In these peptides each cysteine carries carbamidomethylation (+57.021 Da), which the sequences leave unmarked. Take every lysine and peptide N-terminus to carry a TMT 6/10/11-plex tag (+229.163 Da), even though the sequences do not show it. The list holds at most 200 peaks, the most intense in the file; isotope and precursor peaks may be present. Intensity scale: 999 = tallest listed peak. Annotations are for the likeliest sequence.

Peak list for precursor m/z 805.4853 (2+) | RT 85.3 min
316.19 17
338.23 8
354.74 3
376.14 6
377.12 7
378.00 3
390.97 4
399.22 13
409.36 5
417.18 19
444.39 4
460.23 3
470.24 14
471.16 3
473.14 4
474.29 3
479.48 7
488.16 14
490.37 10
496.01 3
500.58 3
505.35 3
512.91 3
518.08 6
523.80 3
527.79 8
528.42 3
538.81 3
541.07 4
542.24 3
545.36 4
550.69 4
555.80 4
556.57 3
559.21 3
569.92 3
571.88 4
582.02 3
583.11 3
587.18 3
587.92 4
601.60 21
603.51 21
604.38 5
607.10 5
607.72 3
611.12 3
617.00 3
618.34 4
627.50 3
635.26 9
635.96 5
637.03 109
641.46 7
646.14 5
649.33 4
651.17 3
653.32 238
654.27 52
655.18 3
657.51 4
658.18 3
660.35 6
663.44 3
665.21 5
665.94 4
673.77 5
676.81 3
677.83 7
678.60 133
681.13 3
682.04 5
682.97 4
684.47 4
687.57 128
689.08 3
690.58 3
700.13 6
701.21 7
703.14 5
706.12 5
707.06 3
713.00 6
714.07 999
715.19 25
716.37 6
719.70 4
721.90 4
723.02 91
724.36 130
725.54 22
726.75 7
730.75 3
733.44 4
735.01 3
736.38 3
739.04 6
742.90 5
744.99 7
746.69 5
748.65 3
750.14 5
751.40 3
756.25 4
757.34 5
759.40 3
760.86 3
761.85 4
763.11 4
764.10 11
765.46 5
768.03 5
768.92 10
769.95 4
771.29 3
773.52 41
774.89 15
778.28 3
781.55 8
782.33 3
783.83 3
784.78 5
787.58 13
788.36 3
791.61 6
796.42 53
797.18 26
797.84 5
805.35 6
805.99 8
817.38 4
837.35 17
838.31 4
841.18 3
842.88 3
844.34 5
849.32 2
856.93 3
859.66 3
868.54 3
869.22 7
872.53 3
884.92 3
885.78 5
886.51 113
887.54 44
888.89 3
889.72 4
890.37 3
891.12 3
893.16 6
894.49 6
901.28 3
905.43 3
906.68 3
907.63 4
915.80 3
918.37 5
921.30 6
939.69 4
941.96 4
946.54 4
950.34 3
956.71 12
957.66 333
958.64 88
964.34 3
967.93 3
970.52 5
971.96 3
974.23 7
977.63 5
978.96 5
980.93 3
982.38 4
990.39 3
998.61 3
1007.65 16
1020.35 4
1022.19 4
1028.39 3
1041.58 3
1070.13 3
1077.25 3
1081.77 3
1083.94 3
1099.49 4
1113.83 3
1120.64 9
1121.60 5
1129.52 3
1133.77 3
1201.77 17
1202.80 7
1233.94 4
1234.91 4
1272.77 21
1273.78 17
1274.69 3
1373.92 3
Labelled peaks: 653.32 = y6, 724.36 = y7 +A, 603.51 = b3 +FLL, 773.52 = b5 +GL, 886.51 = b6 +L, 957.66 = b7 +A, 1272.77 = b10 +PFA, 796.42 = parent-H2O²⁺, 604.38 = b3 13C, 654.27 = y6 13C, 725.54 = y7 13C, 887.54 = b6 13C, 958.64 = b7 13C, 1273.78 = b10 13C
Putative IDs:
  FLLGLLAPFATAF	99%
Modifications: only the fixed ones
Precursor error: +4.8 ppm
Protein's organism: Homo sapiens
Specificity: one end was not made by the enzyme
Residues the ladder does not order: F1-L3, G4-L5, P8-A10, T11-F13

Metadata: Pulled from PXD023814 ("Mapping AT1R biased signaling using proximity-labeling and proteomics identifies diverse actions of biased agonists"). Sampled organism(s): Homo sapiens. Experimental condition: material: cells (streptavidin-enriched proximity-labeled proteins); genotype: doxycycline-inducible AT1R-APEX overexpression; extract: biotin-streptavidin enrichment; method: TMT multiplexed labeling, Orbitrap. Proteolytic enzyme: trypsin. Fragmentation: CID. Fragment masses are of low resolution, good to about 0.5 m/z.